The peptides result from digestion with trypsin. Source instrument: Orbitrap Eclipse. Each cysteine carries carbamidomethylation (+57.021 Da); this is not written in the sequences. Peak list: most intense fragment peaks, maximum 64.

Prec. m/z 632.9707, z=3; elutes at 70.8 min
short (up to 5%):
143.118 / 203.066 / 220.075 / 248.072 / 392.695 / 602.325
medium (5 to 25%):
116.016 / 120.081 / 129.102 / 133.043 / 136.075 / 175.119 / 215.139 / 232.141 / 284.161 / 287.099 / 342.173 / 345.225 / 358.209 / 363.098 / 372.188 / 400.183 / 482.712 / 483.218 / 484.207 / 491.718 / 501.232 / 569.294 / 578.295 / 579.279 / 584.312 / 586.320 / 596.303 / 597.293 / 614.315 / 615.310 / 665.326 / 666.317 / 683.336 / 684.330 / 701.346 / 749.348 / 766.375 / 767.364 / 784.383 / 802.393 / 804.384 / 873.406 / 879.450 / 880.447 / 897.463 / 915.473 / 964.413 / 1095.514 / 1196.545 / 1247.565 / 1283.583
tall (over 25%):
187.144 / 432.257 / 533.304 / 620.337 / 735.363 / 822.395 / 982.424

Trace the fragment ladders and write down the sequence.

With a charge of 3+, the precursor at m/z 632.9707 amounts to 1895.890 Da as a neutral molecule.

Series: y; read from: C-terminus; start: water plus a proton (19.018):
y1 175.119: +156.101 = R
y2 232.141: +57.022 = G
y3 345.225: +113.084 = L/I
y4 432.257: +87.032 = S
y5 533.304: +101.047 = T
y6 620.337: +87.033 = S
y7 735.363: +115.026 = D
y8 822.395: +87.032 = S
y9 982.424: +160.029 = C(+57.02)
y10 1095.514: +113.090 = L/I
y12 1283.583: +188.069 = a gap consistent with G + M, or S + T
Step from the final y ion to the whole peptide (MH+): 613.31 = unidentified residues

The b ladder begins at 1.007 (a proton) and is read from the N-terminus:
b2 215.139: +214.132 = a gap consistent with L/I + T
b? 501.232: +286.093 = unidentified residues
b? 614.315: +113.083 = L/I
b? 701.346: +87.031 = S
b? 802.393: +101.047 = T
b? 915.473: +113.080 = L/I

Putting the steps together: <214.132><286.093>LSTLCSDSTSLGR. This is not a full sequence. L stands for leucine or isoleucine, which have the same mass.

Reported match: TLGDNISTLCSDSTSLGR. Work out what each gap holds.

214.132: TL, 214.132 by calculation
286.093: GDN, 286.091 by calculation
Whole peptide: calculated 1895.889 Da, measured 1895.890.

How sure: confident
Ion assignments:
- 133.043: imm C(cam)
- 175.119: y1
- 187.144: a2
- 203.066: internal-SD
- 215.139: b2
- 220.075: internal-CS-CO
- 232.141: y2
- 248.072: internal-CS
- 287.099: internal-GDN
- 345.225: y3
- 363.098: internal-CSD
- 400.183: internal-LGDN
- 432.257: y4
- 482.712: y9-H2O 2+
- 483.218: b5-H2O
- 484.207: b5-NH3
- 491.718: y9 2+
- 501.232: b5
- 533.304: y5
- 586.320: a6
- 596.303: b6-H2O
- 597.293: b6-NH3
- 602.325: y6-H2O
- 614.315: b6
- 620.337: y6
- 683.336: b7-H2O
- 701.346: b7
- 735.363: y7
- 784.383: b8-H2O
- 802.393: b8
- 804.384: y8-H2O
- 822.395: y8
- 897.463: b9-H2O
- 915.473: b9
- 964.413: y9-H2O
- 982.424: y9
- 1095.514: y10
- 1283.583: y12